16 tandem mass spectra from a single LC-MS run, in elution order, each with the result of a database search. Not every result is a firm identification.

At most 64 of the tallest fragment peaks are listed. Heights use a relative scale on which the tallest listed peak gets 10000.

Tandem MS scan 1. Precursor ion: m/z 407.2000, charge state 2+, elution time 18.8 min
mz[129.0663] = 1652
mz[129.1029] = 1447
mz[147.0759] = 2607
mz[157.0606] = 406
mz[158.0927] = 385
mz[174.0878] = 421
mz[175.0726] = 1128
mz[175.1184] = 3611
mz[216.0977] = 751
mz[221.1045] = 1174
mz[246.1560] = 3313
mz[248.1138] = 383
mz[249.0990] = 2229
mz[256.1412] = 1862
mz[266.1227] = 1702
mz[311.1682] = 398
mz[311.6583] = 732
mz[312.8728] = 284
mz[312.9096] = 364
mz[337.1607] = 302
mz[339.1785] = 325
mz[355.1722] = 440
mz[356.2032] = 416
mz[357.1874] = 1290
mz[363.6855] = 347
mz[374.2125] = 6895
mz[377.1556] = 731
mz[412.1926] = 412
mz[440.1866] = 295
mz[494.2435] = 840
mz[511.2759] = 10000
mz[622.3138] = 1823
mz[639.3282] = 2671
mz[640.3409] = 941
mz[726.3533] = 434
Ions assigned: 175.1184 -> y1, 246.1560 -> y2, 266.1227 -> b2, 158.0927 -> y1-NH3, 248.1138 -> b2-H2O, 249.0990 -> b2-NH3, 377.1556 -> b3-NH3, 440.1866 -> int. HQSS
Ranking:
1. QHQSSAR 0.50
2. something unlisted 0.50

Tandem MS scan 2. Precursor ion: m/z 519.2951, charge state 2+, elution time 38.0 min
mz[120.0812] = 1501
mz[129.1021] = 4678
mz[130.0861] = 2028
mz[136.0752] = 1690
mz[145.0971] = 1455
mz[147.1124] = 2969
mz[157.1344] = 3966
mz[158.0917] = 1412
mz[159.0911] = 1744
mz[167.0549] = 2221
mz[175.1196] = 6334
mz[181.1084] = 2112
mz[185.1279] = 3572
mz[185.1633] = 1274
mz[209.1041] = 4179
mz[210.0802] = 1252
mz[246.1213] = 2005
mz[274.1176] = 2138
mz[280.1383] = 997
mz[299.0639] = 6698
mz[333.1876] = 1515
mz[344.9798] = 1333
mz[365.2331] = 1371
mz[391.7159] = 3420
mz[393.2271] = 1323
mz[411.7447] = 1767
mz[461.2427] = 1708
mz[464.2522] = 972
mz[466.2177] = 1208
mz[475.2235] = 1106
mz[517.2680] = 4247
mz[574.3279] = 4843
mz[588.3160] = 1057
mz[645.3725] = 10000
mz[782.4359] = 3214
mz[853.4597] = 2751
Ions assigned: no assignments
Ranking: no peptide assigned

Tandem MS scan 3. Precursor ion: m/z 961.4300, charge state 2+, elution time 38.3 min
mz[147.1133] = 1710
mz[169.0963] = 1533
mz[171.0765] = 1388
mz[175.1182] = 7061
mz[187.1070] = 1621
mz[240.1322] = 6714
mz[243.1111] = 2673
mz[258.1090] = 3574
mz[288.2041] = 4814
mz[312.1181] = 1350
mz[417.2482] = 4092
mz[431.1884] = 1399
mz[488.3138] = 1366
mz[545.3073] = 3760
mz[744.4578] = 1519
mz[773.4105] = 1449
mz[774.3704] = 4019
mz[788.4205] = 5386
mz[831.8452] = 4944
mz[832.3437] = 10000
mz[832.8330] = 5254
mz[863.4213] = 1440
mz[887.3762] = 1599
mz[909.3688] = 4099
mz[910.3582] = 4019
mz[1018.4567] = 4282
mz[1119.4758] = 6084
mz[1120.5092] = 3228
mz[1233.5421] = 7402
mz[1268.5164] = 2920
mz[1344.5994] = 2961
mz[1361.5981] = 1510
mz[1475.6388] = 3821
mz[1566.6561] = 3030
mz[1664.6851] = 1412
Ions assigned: no assignments
Ranking: unknown

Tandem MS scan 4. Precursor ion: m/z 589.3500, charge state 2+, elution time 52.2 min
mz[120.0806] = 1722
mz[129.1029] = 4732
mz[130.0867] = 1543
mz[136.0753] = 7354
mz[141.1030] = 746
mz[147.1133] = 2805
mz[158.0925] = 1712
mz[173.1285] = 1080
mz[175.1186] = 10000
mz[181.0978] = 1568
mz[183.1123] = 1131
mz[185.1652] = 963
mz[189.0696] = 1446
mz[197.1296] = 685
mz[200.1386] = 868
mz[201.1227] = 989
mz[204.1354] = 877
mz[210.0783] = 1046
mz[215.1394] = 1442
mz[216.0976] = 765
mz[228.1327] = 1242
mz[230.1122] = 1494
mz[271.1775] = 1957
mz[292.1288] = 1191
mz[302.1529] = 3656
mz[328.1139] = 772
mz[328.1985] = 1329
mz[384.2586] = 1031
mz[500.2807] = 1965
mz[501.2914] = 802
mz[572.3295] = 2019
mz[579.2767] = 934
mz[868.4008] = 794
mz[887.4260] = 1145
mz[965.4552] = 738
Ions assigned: no assignments
Ranking: not identified

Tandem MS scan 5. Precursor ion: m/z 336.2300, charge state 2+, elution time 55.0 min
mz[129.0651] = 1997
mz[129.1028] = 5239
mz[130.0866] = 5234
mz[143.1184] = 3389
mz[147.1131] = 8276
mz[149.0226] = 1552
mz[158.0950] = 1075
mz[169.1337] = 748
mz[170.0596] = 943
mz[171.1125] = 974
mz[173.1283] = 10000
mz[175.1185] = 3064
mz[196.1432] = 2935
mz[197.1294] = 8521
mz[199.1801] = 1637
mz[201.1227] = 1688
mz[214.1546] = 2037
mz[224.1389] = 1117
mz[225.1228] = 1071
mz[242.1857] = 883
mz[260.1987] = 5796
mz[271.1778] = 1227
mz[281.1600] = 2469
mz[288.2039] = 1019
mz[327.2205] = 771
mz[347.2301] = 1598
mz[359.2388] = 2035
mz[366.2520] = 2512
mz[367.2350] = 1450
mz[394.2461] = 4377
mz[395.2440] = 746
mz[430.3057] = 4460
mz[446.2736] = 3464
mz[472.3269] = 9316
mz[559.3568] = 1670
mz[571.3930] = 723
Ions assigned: no assignments
Ranking: unassigned

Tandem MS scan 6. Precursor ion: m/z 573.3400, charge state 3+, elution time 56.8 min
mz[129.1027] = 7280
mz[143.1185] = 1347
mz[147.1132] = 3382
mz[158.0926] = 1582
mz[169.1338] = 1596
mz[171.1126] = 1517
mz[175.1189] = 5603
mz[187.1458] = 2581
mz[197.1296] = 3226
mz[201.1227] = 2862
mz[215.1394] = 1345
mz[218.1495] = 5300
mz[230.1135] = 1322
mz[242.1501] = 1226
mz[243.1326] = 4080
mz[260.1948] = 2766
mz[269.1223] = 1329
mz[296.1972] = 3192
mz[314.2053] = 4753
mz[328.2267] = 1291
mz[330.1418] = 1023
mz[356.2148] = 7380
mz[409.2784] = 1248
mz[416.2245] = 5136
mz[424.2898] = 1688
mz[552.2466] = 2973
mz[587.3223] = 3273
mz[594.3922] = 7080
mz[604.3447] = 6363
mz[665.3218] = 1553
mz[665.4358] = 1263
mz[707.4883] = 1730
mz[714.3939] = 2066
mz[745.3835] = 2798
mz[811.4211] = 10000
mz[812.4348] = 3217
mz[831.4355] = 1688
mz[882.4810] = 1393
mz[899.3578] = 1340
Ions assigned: no assignments
Ranking: unassigned

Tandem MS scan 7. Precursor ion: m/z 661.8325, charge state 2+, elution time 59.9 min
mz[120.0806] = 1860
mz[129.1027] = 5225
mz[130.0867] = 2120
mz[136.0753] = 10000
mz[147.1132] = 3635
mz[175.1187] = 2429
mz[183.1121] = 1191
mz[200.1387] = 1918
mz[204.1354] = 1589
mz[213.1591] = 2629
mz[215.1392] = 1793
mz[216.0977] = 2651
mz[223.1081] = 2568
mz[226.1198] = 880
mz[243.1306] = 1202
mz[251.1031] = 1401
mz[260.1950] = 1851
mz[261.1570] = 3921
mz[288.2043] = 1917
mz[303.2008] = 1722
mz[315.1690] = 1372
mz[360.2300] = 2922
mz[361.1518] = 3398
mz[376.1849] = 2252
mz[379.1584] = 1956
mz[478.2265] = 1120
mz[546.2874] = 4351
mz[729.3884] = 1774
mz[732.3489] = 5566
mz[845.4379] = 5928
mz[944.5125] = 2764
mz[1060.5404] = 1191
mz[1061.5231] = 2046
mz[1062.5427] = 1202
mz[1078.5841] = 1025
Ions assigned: no assignments
Ranking: not identified

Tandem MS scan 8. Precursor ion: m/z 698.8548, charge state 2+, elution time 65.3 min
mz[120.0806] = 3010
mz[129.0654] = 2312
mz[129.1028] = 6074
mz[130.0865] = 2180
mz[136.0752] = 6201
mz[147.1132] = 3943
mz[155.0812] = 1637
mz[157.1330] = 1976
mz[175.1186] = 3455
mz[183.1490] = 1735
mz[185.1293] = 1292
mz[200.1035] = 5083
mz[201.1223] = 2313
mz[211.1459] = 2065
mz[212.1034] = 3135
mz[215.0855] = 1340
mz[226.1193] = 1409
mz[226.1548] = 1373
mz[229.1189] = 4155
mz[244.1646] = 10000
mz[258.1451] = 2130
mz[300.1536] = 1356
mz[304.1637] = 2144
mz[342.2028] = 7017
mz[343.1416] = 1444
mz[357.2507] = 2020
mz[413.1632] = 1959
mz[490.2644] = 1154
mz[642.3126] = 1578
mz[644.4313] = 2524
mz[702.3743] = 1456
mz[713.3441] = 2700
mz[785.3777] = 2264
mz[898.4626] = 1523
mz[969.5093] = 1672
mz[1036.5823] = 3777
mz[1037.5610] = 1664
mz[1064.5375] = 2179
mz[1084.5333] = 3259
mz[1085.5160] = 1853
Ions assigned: no assignments
Ranking: none found

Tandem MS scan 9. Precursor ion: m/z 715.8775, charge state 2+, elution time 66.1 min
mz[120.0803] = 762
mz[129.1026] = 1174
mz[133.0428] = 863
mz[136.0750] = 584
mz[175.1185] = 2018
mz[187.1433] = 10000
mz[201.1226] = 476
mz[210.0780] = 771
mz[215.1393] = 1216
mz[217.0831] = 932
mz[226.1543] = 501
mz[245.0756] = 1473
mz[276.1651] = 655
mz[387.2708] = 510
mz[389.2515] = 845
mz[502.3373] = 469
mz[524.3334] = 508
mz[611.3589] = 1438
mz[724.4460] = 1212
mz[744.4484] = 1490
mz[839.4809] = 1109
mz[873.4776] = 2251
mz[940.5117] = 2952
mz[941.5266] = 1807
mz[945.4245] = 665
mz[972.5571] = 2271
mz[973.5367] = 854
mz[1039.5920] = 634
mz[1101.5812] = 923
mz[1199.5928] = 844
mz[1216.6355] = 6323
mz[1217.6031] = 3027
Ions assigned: no assignments
Ranking: none found
Seems to contain ions of: KPTDGASSSNC[Carbamidomethyl]VTDISHLVR [z=3] - 175.1185 -> y1, 226.1543 -> b2, 387.2708 -> y3, 524.3334 -> y4, 611.3589 -> y5, 724.4460 -> y6, 945.4245 -> b10, 1039.5920 -> y9

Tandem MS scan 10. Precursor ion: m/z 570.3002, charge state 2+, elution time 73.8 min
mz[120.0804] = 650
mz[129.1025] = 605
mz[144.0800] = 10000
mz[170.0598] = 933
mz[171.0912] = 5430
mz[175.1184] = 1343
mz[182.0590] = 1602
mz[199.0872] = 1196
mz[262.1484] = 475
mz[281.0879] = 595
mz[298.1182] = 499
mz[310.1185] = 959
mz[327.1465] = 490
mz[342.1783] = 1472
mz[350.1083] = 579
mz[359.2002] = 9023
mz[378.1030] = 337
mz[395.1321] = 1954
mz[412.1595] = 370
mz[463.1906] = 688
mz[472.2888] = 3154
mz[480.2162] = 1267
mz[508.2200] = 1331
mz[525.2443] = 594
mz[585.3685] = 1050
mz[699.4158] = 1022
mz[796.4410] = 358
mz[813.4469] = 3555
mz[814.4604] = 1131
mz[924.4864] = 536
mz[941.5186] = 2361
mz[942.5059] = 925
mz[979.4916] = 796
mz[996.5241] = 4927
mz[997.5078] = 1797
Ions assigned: 175.1184 -> y1, 262.1484 -> y2, 359.2002 -> y3, 472.2888 -> y4, 342.1783 -> y3-NH3, 120.0804 -> imm. F
Ranking:
1. KNFFMIPSR 0.45
2. something unlisted 0.55

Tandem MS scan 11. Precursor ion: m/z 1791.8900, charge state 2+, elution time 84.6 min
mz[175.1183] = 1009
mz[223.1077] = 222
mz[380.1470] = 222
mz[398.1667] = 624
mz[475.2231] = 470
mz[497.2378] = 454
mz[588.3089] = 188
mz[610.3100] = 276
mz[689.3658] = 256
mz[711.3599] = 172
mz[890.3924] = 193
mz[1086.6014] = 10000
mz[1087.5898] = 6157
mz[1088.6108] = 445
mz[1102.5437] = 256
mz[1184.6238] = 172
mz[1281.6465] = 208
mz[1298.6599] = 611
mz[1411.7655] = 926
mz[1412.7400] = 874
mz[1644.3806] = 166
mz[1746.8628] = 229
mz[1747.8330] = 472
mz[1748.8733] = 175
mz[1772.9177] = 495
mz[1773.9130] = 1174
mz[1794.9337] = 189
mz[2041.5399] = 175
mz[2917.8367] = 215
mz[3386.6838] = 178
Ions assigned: no assignments
Ranking: unassigned

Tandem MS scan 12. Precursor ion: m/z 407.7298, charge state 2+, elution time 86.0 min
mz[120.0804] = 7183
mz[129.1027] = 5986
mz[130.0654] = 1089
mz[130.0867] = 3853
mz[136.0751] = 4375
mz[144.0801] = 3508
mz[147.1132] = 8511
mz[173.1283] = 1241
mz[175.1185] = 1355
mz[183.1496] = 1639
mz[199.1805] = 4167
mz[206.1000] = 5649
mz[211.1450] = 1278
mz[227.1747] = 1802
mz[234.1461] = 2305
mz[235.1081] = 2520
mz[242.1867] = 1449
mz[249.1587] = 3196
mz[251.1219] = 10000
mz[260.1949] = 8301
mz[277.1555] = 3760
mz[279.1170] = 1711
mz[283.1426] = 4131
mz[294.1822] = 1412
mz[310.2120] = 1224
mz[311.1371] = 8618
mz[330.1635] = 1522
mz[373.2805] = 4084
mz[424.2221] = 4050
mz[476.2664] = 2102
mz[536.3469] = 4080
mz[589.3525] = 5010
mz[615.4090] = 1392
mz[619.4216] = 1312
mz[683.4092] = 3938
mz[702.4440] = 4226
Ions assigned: no assignments
Ranking: no peptide assigned

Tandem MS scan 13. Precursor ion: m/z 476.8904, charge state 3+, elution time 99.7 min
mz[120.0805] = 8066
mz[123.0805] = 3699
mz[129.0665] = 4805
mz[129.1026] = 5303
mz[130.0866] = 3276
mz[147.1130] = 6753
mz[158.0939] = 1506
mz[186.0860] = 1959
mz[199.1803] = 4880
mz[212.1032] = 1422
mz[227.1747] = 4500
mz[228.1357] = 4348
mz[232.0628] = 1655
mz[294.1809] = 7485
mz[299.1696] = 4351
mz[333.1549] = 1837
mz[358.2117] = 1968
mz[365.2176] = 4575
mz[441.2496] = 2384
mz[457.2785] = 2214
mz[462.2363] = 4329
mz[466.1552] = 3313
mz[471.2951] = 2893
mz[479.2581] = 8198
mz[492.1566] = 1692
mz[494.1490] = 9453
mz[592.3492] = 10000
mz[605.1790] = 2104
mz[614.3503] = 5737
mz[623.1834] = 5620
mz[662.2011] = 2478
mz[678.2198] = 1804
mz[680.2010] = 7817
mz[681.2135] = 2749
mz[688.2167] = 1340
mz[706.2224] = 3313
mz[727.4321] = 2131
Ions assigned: no assignments
Ranking: no confident match

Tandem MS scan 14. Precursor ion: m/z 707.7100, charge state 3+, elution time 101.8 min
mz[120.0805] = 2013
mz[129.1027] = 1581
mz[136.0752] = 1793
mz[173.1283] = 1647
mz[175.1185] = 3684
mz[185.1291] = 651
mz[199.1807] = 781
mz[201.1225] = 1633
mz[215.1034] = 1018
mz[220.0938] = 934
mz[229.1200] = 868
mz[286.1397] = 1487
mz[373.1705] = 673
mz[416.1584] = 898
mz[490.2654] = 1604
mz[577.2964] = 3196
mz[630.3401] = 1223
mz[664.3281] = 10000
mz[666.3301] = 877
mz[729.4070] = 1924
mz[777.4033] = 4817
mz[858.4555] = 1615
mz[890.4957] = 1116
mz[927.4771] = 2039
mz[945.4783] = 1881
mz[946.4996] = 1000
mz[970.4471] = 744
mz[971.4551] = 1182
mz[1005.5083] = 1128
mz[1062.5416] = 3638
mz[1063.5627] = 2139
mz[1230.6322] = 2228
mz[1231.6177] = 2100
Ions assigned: no assignments
Ranking: unassigned

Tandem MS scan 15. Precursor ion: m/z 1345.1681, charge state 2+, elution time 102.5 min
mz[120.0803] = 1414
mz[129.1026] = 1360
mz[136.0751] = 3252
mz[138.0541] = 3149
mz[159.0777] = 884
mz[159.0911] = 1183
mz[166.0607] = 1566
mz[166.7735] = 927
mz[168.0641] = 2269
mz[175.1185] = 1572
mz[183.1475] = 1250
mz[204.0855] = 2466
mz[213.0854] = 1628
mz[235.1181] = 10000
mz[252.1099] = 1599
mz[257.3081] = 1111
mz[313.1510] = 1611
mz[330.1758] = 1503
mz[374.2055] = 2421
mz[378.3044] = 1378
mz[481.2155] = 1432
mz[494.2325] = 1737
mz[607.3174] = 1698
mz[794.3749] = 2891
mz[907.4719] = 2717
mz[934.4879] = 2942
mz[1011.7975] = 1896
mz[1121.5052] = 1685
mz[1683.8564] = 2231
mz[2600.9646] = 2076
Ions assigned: no assignments
Ranking: unknown

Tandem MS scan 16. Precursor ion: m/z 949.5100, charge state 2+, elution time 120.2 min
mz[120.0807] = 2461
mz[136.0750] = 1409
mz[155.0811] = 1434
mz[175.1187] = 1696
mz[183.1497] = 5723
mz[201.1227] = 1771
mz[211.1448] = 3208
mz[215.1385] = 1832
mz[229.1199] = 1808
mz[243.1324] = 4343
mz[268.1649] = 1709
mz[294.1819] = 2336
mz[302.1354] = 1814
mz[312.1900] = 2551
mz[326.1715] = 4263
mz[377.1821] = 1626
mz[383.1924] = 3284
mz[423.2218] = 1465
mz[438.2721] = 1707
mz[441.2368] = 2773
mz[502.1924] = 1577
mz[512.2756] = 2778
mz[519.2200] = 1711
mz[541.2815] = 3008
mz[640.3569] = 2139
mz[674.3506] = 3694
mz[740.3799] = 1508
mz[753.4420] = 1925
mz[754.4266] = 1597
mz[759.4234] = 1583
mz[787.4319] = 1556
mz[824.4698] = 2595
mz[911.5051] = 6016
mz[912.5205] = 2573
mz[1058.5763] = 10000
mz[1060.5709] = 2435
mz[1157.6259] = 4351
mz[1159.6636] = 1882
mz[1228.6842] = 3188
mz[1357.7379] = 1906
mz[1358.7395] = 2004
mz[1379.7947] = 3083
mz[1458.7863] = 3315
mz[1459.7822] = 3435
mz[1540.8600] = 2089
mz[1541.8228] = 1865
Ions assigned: no assignments
Ranking: unassigned

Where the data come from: Derived from Rattus norvegicus. Protease for the digest: trypsin. Spectrometer: Q Exactive.